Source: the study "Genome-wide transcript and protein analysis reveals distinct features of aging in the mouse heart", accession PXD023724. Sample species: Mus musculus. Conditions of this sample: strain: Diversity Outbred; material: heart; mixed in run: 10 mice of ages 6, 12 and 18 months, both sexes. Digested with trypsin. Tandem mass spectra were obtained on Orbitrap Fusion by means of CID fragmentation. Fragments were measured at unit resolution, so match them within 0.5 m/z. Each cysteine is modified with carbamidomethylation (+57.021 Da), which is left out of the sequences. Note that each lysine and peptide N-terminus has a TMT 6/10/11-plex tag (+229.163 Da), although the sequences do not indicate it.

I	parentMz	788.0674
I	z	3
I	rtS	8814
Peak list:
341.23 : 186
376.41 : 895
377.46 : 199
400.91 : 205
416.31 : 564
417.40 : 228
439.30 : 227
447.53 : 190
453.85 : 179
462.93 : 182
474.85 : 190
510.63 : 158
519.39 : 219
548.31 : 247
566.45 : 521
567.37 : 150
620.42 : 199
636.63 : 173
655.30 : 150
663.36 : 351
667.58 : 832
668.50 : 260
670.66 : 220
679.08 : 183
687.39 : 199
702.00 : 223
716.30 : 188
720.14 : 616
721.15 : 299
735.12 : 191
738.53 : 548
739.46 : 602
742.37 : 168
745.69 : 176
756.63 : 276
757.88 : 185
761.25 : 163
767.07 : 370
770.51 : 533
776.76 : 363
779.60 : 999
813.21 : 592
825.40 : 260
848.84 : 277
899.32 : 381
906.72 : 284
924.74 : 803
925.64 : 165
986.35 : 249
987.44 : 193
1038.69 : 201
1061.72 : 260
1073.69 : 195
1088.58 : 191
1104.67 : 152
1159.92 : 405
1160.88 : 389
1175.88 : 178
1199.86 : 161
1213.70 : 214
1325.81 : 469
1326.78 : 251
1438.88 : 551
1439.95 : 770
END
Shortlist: no reliable match